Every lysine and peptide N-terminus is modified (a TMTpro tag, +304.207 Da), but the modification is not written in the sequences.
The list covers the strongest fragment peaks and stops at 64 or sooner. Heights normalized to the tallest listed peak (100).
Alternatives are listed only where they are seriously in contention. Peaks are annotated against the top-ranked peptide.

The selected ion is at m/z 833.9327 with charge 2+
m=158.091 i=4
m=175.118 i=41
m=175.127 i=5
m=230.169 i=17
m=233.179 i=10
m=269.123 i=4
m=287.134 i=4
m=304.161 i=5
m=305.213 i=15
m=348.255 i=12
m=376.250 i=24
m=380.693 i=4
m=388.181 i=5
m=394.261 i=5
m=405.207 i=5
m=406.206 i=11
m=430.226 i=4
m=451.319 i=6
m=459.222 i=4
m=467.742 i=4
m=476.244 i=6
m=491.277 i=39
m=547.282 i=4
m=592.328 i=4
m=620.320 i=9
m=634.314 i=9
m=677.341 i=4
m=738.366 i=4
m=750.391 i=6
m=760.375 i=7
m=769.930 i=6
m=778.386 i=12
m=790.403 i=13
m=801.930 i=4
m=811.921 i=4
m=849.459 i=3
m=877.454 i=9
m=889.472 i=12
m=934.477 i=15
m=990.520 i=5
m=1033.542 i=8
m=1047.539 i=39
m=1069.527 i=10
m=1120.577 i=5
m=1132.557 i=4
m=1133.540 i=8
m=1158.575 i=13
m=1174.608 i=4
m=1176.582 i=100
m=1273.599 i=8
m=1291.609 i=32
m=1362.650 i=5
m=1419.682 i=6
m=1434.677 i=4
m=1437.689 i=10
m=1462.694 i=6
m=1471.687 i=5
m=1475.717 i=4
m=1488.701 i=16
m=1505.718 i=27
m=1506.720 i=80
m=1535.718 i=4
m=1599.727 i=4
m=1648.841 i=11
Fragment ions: 158.091 = y1-NH3, 175.118 = y1, 287.134 = y2-NH3, 304.161 = y2, 305.213 = tag ion, 348.255 = a1, 376.250 = b1, 388.181 = y3-NH3, 405.207 = y3, 459.222 = y4-NH3, 476.244 = y4, 491.277 = b2, 547.282 = y5, 592.328 = a3, 620.320 = b3, 634.314 = y6, 677.341 = b4, 750.391 = a5, 760.375 = b5-H2O, 778.386 = b5, 790.403 = y8, 849.459 = a6, 877.454 = b6, 889.472 = y9, 934.477 = b7, 990.520 = y10, 1033.542 = b8, 1047.539 = y11, 1120.577 = b9, 1158.575 = y12-H2O, 1176.582 = y12, 1273.599 = y13-H2O, 1291.609 = y13, 1475.717 = b13-NH3
Candidate: AN(deam)EGTVGVSAATER
Probability: 99%
Next best: none
Calculated monoisotopic mass: 1665.8494 Da
Explained intensity: 62%
Backbone bonds with an ion: 13 of 13
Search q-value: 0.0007
Neutral mass: 1665.851 Da
Order taken from the database: none

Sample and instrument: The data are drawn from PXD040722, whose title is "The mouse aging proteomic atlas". In terms of species, the sample is from Mus musculus. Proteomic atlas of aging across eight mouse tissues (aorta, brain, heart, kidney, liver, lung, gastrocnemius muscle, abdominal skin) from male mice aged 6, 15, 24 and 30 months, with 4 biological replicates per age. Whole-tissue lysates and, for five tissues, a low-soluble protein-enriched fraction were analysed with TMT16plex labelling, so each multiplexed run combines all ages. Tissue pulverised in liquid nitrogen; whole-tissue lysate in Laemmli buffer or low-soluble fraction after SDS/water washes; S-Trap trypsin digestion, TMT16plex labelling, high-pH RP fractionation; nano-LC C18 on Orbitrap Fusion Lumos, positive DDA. Enzyme: trypsin. The mass spectrometer was Orbitrap Fusion Lumos.